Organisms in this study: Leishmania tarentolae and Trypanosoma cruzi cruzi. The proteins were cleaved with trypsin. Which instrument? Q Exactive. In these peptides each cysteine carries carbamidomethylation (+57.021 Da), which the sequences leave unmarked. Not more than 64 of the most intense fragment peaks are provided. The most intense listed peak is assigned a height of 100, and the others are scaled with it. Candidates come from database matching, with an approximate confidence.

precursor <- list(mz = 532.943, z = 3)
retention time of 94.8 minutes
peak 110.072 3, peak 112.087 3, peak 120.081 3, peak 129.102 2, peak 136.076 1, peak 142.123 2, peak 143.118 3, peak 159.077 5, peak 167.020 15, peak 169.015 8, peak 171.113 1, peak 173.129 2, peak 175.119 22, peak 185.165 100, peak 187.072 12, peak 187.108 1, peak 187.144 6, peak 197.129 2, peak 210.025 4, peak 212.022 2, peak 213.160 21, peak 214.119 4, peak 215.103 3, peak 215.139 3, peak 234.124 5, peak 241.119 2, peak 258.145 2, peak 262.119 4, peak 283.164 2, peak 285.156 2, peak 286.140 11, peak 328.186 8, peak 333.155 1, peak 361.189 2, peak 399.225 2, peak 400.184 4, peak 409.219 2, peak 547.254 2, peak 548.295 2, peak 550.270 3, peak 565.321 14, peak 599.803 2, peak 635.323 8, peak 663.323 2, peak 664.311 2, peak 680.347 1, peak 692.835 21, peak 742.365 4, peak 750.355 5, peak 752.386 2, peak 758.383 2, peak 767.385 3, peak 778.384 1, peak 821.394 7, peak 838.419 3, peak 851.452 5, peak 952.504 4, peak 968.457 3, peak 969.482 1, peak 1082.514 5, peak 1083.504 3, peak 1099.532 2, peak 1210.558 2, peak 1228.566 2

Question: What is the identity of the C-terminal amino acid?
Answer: Residue: arginine (R).

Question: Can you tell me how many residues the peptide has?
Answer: Residue count: 14.

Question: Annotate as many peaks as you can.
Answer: 175.119 (y1 +R), 565.321 (y4 +AYR), 283.164 (y4^2), 680.347 (y5 +D), 767.385 (y6 +S), 838.419 (y7 +A), 1099.532 (y9 +NF), 550.270 (y9^2), 599.803 (y10^2 +V), 635.323 (y11^2 +A), 692.835 (y12^2 +D), 742.365 (y13^2 +V), 213.160 (b2 +LV), 328.186 (b3 +D), 399.225 (b4 +A), 548.295 (y4-NH3), 663.323 (y5-NH3), 750.355 (y6-NH3), 821.394 (y7-NH3), 968.457 (y8-NH3), 185.165 (a2), 143.118 (int. AV-CO), 159.077 (int. AS), 171.113 (int. AV), 187.072 (int. DA), 187.108 (int. VD-CO), 214.119 (int. VN), 215.103 (int. VD), 234.124 (int. NF-CO), 262.119 (int. NF), 285.156 (int. AVN), 286.140 (int. VDA), 333.155 (int. NFA), 361.189 (int. VNF), 400.184 (int. DAVN), 112.087 (imm(R-NH3)), 120.081 (imm(F)), 136.076 (imm(Y))

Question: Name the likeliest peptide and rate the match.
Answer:
1) LVDAVNFASDAYRR | 99%

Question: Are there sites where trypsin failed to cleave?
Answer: Yes: after R13 (1 in all).

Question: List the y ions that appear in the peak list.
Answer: y1, y4, y5, y6, y7, y9, y10, y11, y12 and y13.